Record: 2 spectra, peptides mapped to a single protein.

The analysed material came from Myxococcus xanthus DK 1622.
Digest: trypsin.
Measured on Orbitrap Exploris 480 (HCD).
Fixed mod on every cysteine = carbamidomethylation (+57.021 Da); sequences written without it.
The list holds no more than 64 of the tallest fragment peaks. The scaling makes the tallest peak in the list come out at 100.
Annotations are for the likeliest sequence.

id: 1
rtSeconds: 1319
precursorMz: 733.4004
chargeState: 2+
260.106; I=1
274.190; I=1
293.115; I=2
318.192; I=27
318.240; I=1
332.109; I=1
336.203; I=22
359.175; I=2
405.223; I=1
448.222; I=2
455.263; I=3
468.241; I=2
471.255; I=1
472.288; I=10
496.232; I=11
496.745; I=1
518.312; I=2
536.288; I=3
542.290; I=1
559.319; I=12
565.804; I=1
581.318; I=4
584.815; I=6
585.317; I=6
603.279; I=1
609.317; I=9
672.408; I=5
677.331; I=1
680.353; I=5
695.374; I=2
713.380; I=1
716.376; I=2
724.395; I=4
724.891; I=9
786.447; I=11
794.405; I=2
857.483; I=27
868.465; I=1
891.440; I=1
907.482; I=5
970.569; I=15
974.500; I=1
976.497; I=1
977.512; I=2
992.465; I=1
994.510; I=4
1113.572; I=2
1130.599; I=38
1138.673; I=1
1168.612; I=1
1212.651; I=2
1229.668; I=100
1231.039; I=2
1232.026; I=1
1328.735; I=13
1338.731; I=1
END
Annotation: VC internal (260.106); y(2) (274.190); b(3)-18 (318.192); b(3) (336.203); VVC internal (359.175); y(4)-17 (455.263); a(4) (468.241); y(4) (472.288); b(4) (496.232); y(5)-17 (542.290); y(5) (559.319); y(10)^2 (565.804); b(5) (609.317); y(6) (672.408); b(6) (680.353); precursor-18^2 (724.395); precursor-17^2 (724.891); y(7) (786.447); b(7) (794.405); y(8) (857.483); b(8) (907.482); y(9) (970.569); b(9)-18 (976.497); b(9) (994.510); y(10)-17 (1113.572); y(10) (1130.599); y(11)-17 (1212.651); y(11) (1229.668); y(12) (1328.735)
First choice: HVVCIANLSPTVR
ID confidence: 99%
Runners-up: n/a

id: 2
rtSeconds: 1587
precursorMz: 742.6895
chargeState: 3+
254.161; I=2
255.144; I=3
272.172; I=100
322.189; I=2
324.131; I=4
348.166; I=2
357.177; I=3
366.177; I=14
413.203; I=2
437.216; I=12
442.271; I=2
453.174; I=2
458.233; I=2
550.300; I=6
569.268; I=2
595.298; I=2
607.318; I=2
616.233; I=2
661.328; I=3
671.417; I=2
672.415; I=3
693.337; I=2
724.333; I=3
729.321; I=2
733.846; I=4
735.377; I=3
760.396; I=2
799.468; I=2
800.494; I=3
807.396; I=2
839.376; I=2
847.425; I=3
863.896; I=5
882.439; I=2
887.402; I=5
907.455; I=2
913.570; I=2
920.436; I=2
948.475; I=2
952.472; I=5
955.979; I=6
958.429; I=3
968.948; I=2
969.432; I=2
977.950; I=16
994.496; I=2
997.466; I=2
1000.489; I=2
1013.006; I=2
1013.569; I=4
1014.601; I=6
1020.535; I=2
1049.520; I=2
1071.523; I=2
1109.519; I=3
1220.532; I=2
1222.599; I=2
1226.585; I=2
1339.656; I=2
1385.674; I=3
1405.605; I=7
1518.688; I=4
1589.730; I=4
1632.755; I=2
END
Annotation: y(2)-18 (254.161); y(2)-17 (255.144); y(2) (272.172); LHA internal (322.189); HAD internal (324.131); b(3)-18 (348.166); b(3) (366.177); b(4) (437.216); EHAD internal (453.174); y(4) (458.233); b(5) (550.300); b(11)-18^2 (569.268); y(5) (595.298); b(6) (607.318); b(13)-18^2 (661.328); y(6) (724.333); b(7) (735.377); b(15)-18^2 (807.396); b(8) (882.439); y(7) (887.402); b(17)^2 (920.436); b(18)-18^2 (968.948); b(18)-17^2 (969.432); b(18)^2 (977.950); b(9) (997.466); y(8) (1000.489); y(9) (1071.523); b(12) (1226.585); b(13) (1339.656)
First choice: DLHALGQFDGTALYEHADPR
ID confidence: 99%
Runners-up: n/a
Probably mixed in: AGAGAHPLLGVSFTTSVQQETR [z=3] - y(6) (760.396); y(7) (847.425); y(8) (948.475); y(9) (1049.520)

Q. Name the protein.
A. 1,4-alpha-glucan branching enzyme GlgB (glgB, Q1D654).

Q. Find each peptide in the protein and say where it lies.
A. DLHALGQFDGTALYEHADPR (353-372), HVVCIANLSPTVR (658-670).

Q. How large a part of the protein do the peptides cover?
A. They account for 33 of the protein's 734 residues (4%).